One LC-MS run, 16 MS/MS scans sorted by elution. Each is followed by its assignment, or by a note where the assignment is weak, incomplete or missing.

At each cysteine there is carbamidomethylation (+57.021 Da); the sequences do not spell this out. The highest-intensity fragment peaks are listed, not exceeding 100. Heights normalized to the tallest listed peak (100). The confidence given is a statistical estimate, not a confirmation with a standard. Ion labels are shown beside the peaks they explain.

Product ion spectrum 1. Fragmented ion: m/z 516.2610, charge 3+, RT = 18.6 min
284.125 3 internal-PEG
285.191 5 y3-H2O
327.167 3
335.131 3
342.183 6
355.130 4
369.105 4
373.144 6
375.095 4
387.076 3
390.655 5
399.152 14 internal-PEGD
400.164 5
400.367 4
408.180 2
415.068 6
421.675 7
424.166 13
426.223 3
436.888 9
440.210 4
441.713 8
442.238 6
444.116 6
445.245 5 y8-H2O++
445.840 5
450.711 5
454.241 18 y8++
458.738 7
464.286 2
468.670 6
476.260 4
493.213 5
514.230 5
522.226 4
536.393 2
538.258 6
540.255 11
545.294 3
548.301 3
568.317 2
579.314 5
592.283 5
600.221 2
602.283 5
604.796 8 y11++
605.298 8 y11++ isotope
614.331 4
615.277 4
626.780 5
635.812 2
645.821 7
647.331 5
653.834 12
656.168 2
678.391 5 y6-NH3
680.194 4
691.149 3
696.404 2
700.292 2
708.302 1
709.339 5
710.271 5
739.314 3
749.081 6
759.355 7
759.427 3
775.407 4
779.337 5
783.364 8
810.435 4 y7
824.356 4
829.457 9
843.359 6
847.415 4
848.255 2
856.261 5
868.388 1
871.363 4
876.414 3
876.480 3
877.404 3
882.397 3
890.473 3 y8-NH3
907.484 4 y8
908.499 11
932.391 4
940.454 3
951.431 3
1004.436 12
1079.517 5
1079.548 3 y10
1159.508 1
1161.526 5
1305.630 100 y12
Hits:
- IQPEGDPDKTYVGK [very weak, 30%]

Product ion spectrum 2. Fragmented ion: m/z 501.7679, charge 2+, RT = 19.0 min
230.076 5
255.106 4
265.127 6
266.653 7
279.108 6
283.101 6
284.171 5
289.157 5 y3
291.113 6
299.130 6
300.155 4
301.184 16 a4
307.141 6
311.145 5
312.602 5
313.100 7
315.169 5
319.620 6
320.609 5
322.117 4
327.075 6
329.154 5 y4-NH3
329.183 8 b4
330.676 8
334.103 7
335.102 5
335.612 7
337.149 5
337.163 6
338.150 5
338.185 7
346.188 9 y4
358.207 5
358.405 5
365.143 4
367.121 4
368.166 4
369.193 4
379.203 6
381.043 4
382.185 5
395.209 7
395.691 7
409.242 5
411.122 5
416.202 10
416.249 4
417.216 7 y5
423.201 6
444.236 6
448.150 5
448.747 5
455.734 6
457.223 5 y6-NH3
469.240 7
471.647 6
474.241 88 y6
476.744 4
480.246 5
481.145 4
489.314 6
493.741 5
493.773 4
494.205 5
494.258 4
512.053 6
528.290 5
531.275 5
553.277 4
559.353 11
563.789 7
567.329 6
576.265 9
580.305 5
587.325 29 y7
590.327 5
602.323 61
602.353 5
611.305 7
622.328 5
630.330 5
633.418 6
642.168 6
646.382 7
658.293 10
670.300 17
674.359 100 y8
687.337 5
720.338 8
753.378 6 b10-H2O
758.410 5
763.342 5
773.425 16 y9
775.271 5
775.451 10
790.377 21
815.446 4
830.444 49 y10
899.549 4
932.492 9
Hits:
- ATGVSIGAGGGR [very strong, 99%]
Molecular formula: C40H71N15O15 | Source protein: Autotransporter protein (CCNA_00290, A0A0H3C5K7) | Position in protein: 362-373

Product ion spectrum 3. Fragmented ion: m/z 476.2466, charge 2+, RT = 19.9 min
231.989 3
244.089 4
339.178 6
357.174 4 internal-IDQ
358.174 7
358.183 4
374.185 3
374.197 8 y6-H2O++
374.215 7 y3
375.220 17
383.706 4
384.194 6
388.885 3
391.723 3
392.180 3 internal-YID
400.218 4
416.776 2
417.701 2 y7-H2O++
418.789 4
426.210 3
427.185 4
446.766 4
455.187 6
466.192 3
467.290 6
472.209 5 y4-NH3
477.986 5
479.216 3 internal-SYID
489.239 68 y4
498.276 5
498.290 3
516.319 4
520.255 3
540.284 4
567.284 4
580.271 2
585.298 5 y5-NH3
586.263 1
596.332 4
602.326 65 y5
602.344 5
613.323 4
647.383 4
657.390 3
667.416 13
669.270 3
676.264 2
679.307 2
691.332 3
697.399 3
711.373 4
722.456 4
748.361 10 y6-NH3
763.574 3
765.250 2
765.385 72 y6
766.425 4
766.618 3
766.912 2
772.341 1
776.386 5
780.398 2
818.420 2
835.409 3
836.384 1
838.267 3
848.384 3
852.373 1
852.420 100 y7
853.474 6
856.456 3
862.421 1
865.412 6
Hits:
- VSYIDQAR [very strong, 99%]
Molecular formula: C41H66N12O14 | Source protein: ATP-binding protein Uup (uup, Q45978) | Position in protein: 349-356

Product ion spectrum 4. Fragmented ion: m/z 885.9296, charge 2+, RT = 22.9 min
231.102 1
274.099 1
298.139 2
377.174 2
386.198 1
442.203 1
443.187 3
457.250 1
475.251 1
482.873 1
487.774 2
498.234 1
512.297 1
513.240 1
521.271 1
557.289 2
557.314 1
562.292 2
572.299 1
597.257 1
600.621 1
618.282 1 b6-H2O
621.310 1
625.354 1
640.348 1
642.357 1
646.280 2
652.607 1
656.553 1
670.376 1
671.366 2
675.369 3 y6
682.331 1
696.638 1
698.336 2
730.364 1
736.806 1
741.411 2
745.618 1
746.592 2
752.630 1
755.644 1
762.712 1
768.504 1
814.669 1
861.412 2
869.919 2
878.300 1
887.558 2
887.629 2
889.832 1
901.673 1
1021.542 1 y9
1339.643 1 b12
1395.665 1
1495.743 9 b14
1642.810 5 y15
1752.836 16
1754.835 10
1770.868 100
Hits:
- QFTTASNQAFKDGVEK [weak, 55%]

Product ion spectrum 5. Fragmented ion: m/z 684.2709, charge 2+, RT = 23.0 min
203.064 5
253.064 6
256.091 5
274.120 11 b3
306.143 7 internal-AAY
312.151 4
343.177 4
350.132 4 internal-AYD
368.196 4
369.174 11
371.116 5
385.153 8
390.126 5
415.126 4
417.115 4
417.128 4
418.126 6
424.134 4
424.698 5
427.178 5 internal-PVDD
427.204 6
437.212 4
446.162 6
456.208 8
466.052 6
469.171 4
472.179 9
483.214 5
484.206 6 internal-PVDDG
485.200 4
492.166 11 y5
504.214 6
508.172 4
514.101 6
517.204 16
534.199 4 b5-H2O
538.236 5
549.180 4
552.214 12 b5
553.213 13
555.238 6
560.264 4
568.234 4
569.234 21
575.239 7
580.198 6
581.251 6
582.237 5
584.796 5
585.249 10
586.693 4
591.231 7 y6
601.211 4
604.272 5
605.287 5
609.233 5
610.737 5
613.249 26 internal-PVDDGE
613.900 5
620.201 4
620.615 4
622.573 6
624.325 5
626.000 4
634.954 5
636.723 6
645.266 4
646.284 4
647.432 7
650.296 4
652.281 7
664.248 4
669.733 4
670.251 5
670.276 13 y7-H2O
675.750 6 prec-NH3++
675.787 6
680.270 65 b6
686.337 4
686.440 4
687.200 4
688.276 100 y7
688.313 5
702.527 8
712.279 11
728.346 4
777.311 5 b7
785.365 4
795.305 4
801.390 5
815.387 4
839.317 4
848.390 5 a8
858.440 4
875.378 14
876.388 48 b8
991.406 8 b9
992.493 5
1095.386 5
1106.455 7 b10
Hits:
- MAAYDQPVDDGEG [very strong, 99%]
Molecular formula: C56H82N14O24S | Source protein: NADP-dependent malic enzyme (CCNA_03663, A0A0H3CFK2) | Position in protein: 754-766

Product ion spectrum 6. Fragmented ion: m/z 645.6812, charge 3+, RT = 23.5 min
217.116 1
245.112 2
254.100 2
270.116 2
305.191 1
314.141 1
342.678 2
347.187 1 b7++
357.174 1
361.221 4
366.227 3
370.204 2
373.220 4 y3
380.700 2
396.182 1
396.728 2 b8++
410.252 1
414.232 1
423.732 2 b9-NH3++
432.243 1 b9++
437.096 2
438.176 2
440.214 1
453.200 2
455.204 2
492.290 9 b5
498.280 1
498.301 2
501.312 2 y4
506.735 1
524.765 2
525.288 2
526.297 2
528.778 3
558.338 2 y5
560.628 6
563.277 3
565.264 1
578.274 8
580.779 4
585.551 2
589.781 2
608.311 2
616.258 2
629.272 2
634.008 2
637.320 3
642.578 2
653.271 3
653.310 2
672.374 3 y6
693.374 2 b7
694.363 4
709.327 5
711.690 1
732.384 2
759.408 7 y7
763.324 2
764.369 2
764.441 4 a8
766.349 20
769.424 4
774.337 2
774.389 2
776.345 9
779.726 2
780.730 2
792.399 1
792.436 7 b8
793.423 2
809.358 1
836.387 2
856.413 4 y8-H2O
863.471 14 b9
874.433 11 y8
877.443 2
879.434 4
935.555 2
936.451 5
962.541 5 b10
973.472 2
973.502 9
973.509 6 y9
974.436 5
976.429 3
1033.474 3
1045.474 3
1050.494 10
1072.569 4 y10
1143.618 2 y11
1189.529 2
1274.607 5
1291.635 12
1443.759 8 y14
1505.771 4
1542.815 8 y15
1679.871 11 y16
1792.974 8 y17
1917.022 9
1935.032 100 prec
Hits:
- AALHVSNVAVVDSNGKPTR [very strong, 99%]
Molecular formula: C82H139N27O27 | Source protein: Large ribosomal subunit protein uL24 (rplX, B8H4E5) | Position in protein: 63-81

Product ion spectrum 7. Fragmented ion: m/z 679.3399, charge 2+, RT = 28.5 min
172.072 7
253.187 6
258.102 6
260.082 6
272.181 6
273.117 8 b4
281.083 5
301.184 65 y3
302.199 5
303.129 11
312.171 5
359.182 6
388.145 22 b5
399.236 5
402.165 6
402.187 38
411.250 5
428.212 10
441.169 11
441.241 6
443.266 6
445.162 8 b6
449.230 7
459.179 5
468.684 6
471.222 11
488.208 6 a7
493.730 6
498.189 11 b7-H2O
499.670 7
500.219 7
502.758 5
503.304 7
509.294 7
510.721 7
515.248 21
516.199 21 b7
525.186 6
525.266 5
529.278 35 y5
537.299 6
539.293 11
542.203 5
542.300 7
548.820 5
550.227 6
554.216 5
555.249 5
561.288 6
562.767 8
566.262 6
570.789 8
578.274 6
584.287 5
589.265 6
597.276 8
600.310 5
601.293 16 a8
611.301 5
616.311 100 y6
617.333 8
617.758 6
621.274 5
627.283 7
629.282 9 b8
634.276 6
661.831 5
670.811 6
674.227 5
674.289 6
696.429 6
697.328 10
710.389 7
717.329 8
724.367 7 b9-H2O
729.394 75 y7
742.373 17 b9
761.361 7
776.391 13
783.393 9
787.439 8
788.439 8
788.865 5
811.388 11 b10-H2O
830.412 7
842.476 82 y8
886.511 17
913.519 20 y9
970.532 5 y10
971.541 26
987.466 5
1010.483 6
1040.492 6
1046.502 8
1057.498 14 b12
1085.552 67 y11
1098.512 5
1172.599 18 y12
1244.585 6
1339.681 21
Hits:
- GGASDGAILSPMPGK [very strong, 99%]
Molecular formula: C57H96N16O20S | Source protein: Methylcrotonyl-CoA carboxylase biotin-containing subunit (CCNA_02250, A0A0H3C9X8) | Position in protein: 577-591

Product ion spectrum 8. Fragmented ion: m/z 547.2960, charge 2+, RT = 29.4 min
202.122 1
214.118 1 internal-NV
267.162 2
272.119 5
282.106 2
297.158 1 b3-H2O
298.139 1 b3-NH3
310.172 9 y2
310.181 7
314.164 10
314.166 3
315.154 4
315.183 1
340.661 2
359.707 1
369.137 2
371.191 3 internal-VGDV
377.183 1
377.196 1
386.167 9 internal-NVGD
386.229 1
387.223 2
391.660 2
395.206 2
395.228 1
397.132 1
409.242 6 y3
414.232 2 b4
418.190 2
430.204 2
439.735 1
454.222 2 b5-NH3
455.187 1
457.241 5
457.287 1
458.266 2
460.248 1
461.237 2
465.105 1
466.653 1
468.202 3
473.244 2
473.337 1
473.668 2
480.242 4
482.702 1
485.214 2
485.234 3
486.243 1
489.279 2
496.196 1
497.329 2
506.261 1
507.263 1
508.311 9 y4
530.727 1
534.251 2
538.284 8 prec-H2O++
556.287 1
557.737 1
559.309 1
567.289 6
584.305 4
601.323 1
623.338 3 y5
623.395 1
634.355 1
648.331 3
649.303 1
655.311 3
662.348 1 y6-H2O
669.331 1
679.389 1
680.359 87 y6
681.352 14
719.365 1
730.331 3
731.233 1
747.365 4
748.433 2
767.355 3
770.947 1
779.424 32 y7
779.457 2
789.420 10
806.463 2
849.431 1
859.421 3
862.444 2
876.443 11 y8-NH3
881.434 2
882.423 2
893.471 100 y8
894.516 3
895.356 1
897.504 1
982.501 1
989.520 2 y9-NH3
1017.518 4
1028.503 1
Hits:
- SINVGDVVYK [very strong, 99%]
Molecular formula: C49H80N12O16 | Source protein: TonB-dependent receptor (CCNA_00210, A0A0H3C4Q2) | Position in protein: 639-648

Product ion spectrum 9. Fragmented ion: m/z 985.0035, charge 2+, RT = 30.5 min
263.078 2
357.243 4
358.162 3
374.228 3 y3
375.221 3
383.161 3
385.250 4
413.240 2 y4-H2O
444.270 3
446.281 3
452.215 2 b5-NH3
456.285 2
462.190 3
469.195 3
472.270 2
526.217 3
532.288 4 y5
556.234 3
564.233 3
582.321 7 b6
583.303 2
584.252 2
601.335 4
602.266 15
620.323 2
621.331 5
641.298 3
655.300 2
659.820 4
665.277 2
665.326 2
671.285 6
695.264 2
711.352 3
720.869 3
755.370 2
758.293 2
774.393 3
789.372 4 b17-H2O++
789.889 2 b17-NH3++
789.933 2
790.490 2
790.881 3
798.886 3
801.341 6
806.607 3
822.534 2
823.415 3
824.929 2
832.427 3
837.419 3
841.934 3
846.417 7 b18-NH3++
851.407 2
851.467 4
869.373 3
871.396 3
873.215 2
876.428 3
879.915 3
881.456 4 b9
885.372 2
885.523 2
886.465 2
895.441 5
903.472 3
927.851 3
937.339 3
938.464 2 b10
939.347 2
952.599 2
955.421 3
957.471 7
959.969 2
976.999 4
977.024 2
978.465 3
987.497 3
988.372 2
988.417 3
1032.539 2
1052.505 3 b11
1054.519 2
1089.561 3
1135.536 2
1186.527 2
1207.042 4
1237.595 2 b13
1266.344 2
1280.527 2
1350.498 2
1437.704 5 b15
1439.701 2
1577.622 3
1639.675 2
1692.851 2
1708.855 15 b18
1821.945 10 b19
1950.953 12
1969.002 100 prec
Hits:
- AKPGDLANNGNGQISTGIIE [strong, 85%]
Molecular formula: C82H137N25O31 | Source protein: Flagellar hook protein FlgE (flgE, P35806) | Position in protein: 366-385

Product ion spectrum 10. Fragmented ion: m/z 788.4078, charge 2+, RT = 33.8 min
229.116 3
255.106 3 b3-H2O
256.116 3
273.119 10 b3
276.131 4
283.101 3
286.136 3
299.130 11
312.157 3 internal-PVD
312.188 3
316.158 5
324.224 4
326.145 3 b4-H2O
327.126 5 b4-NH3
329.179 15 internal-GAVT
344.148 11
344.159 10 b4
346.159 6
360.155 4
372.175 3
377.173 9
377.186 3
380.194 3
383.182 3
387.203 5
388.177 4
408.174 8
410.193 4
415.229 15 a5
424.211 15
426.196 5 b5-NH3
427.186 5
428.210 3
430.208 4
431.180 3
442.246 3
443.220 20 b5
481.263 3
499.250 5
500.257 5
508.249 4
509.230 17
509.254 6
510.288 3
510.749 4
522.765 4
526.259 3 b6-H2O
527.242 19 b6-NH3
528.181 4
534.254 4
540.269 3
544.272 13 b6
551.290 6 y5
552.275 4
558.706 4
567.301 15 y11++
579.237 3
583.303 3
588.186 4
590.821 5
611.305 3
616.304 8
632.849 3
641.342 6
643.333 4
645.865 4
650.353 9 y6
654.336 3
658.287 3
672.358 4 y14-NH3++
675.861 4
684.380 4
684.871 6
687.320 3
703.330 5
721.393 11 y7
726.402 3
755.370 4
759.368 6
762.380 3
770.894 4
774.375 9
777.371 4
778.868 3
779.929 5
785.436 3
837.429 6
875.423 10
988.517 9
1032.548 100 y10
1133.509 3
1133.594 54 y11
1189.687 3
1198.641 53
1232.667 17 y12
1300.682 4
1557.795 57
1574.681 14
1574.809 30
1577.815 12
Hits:
- TNGAVTPVDAVAYAAR [strong, 90%]
Molecular formula: C68H110N20O23 | Source protein: DNA-directed RNA polymerase subunit alpha (rpoA, B8H4F8) | Position in protein: 206-221

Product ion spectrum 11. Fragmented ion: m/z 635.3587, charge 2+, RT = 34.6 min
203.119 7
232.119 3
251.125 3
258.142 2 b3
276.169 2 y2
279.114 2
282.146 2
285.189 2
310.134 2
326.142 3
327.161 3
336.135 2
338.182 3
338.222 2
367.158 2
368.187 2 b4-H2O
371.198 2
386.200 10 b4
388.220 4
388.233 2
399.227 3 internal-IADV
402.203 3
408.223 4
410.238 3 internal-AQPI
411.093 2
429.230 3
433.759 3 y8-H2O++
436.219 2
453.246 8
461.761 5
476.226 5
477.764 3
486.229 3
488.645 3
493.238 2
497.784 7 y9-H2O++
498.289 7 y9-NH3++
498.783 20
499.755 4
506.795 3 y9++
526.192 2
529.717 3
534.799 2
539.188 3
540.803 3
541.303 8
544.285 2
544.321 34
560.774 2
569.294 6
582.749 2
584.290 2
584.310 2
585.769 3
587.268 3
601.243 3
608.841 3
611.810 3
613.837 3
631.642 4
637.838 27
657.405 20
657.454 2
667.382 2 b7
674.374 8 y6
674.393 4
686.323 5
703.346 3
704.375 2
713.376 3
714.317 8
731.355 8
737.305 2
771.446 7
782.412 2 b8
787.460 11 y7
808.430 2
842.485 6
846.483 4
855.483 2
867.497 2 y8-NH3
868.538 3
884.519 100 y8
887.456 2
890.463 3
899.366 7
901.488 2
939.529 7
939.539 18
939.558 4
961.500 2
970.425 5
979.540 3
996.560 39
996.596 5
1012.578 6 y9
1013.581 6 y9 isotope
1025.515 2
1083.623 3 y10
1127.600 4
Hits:
- SVAQPIADVITR [very strong, 99%]
Molecular formula: C55H96N16O18 | Source protein: ATP synthase gamma chain (atpG, B8H5I1) | Position in protein: 151-162

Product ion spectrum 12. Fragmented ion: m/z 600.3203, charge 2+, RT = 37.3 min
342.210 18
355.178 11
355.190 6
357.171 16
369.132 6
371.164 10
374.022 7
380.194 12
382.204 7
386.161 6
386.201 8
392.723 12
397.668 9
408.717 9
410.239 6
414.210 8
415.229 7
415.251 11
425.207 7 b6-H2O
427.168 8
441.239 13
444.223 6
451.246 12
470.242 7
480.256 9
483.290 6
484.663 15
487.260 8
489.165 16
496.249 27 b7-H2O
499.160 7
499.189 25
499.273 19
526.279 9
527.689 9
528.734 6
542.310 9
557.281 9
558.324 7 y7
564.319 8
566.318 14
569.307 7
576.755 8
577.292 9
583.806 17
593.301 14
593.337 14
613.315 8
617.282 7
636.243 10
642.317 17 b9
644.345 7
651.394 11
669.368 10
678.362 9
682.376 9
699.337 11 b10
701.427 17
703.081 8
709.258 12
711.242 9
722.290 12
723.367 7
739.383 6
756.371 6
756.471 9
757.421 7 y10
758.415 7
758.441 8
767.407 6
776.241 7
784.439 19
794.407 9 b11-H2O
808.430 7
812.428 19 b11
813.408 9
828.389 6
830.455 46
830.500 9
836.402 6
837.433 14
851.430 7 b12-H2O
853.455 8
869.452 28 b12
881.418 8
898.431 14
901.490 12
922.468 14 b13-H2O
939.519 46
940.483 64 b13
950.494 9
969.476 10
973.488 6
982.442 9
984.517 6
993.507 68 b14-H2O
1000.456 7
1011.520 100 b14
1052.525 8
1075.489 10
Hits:
- GTGGGLAGAGIGAAIG [weak, 55%]
- GTGGGLAGAGLGAAIG [very weak, 30%]

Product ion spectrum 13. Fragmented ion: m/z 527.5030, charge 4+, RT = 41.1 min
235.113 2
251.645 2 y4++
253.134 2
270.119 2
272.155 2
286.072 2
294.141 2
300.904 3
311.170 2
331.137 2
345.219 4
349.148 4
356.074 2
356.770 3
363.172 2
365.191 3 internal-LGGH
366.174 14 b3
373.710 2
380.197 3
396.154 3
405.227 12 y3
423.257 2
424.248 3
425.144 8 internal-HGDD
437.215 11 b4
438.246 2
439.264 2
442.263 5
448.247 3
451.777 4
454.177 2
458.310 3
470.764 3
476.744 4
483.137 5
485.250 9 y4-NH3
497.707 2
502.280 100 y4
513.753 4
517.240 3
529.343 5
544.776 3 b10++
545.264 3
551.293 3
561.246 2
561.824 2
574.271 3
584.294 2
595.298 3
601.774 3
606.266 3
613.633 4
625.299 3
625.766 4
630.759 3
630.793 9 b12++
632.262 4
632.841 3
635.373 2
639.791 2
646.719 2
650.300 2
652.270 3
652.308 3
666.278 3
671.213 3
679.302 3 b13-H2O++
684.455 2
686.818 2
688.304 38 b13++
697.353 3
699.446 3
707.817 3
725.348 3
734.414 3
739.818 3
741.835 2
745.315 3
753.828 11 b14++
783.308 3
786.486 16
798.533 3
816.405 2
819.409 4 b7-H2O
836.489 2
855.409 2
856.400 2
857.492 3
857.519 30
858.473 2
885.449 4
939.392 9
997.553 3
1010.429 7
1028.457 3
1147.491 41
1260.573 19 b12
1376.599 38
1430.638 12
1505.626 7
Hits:
- DIHAWTLGGHGDDMVPMVR [strong, 90%]
Molecular formula: C91H139N27O27S2 | Source protein: Malate dehydrogenase (mdh, B8GVT2) | Position in protein: 167-185

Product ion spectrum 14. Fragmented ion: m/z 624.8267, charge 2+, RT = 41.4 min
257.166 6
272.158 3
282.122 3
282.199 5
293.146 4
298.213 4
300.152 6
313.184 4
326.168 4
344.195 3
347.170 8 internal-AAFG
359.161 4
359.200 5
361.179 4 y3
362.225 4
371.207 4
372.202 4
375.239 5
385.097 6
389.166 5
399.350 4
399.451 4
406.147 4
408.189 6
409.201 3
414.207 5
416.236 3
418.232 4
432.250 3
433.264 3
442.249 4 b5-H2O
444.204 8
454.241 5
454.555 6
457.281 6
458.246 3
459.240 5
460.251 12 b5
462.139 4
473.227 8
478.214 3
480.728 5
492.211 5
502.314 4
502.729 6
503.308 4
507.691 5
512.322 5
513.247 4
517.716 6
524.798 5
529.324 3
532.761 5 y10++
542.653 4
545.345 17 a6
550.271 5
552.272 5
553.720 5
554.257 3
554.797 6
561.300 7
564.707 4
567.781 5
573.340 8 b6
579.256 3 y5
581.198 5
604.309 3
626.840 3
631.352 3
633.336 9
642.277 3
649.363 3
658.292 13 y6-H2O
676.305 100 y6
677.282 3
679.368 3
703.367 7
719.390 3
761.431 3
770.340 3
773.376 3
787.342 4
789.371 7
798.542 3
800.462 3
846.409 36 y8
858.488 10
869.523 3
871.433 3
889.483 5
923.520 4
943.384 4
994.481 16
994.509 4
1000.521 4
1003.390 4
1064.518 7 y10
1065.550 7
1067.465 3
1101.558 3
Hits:
- LAAFGIPSMADR [very strong, 98%]
Molecular formula: C55H89N15O16S | Source protein: Cytochrome bd-type quinol oxidase, subunit 1 cydA (cydA, A0A0H3C6B6) | Position in protein: 270-281

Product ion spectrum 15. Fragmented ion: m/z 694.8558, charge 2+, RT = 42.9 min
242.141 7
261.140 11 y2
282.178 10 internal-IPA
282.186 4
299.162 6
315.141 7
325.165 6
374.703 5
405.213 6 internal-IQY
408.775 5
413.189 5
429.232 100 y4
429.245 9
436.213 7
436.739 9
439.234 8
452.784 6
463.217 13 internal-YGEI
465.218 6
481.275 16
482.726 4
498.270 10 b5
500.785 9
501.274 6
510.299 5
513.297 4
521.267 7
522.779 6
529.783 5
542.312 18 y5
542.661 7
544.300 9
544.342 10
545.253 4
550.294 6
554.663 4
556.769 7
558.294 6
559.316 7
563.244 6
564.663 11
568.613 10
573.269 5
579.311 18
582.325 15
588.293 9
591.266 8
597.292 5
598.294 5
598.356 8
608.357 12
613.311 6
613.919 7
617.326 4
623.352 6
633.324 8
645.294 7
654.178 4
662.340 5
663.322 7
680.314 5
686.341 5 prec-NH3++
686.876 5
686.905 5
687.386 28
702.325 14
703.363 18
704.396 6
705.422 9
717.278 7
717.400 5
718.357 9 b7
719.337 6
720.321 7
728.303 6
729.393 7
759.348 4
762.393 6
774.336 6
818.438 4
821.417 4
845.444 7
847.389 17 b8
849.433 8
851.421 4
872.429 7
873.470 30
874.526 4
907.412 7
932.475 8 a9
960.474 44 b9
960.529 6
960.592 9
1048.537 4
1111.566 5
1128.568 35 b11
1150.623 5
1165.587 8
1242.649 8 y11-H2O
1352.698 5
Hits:
- AGQIQYGEIPALE [weak, 55%]

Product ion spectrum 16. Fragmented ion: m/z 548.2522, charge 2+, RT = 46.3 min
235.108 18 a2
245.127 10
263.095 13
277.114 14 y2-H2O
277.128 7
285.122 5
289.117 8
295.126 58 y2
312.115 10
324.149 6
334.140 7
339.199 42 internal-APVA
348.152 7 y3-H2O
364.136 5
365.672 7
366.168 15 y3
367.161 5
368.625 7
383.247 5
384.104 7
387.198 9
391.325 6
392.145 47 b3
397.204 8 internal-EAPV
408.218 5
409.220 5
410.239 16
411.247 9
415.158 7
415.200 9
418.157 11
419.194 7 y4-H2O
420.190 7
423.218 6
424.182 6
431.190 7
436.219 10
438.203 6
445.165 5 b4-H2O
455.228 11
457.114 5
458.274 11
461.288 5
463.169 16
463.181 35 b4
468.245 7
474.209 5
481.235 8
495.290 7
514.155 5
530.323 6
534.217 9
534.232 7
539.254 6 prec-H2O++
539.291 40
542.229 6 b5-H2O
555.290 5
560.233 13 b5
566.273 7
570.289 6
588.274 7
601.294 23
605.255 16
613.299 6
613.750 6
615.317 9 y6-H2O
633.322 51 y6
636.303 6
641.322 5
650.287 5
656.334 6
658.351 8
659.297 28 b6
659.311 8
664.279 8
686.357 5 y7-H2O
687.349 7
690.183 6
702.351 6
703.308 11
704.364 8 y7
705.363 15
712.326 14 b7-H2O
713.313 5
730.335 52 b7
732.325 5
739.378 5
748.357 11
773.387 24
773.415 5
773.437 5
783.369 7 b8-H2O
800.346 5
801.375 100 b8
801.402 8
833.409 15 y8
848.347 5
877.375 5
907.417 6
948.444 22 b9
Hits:
- DFEAPVAAFE [very strong, 99%]
Molecular formula: C51H70N10O17 | Source protein: Homogentisate 1,2-dioxygenase (hmgA, B8H072) | Position in protein: 219-228

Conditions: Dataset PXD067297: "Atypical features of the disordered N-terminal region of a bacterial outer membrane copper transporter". The sample material stems from Caulobacter vibrioides NA1000. Digested with trypsin. MS instrument: timsTOF Pro.